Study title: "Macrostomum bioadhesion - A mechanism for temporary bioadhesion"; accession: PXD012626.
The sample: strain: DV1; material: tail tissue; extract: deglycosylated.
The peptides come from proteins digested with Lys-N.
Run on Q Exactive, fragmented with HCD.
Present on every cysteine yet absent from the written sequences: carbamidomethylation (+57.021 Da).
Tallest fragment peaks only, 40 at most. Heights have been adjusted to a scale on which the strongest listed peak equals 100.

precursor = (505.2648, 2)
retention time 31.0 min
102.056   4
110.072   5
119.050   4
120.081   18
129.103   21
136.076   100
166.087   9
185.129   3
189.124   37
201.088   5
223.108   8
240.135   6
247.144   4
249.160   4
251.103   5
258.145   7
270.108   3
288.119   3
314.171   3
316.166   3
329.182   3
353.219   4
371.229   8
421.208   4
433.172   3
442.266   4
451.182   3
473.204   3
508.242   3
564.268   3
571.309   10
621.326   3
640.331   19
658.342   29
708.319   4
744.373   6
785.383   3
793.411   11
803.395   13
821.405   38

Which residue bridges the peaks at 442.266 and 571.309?
The gap equals 129.043 and corresponds to glutamate (E), which has a residue mass of 129.043.

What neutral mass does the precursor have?
In daltons, 1008.515, from (m/z − 1.00728) × 2.

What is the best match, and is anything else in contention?
- KEIAESYLG, very strong

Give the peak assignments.
ion	m/z
Imm-Y	136.076
b7	821.405
y2	189.124
b6	658.342
b6-H2O	640.331
b7-H2O	803.395
a7	793.411
b5	571.309
int(SY-CO)	223.108
b3	371.229
b2	258.145
b2-H2O	240.135
int(SY)	251.103
int(AE)	201.088
b4	442.266
y4-H2O	421.208
b3-H2O	353.219
Imm-E	102.056
int(EIA)	314.171
int(IA)	185.129
int(AESY)	451.182
int(AES)	288.119
int(AES-H2O)	270.108